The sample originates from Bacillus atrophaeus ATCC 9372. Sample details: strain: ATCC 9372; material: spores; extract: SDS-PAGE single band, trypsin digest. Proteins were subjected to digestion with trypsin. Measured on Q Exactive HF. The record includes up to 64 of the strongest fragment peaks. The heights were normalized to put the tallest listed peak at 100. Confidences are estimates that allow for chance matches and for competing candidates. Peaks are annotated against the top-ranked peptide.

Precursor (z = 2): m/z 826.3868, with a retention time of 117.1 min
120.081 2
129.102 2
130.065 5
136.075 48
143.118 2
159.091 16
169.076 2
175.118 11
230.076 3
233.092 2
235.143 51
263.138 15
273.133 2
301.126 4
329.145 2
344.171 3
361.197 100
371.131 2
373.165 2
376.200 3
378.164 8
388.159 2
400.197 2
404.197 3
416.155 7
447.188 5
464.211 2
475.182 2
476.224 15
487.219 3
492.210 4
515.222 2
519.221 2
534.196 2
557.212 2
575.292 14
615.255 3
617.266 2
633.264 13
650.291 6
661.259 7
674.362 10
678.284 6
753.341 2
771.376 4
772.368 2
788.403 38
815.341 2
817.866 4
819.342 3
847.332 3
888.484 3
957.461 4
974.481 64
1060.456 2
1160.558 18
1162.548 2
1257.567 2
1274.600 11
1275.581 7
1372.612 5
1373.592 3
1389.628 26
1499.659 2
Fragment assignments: {"136.075": "Y immonium", "159.091": "W immonium", "175.118": "y_1", "230.076": "internal-DN", "235.143": "a_2", "263.138": "b_2", "273.133": "internal-NW-CO", "301.126": "internal-NW", "329.145": "internal-VDN", "344.171": "y_2-NH3", "361.197": "y_2", "373.165": "internal-WW", "378.164": "b_3", "400.197": "internal-WNV", "416.155": "internal-DNW", "464.211": "a_4", "475.182": "b_4-NH3", "476.224": "y_3", "492.210": "b_4", "515.222": "internal-VDNW", "575.292": "y_4", "650.291": "a_5", "661.259": "b_5-NH3", "674.362": "y_5", "678.284": "b_5", "771.376": "y_6-NH3", "788.403": "y_6", "817.866": "prec-NH3 2+", "847.332": "b_6-NH3", "957.461": "y_7-NH3", "974.481": "y_7", "1060.456": "b_8-NH3", "1160.558": "y_8", "1257.567": "y_9-NH3", "1274.600": "y_9", "1372.612": "y_10-NH3", "1389.628": "y_10"}
Best candidate: YVDNWWNVVDWR, confident, 99%
Theoretical neutral mass: 1650.7579 Da
Cleavages seen: 10 of 11
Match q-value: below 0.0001
Protein: superoxide dismutase (BATR1942_08335, A0ABM5LXD3)
Measured neutral mass: 1650.759 Da
Residues whose order the peaks leave open: Y1-V2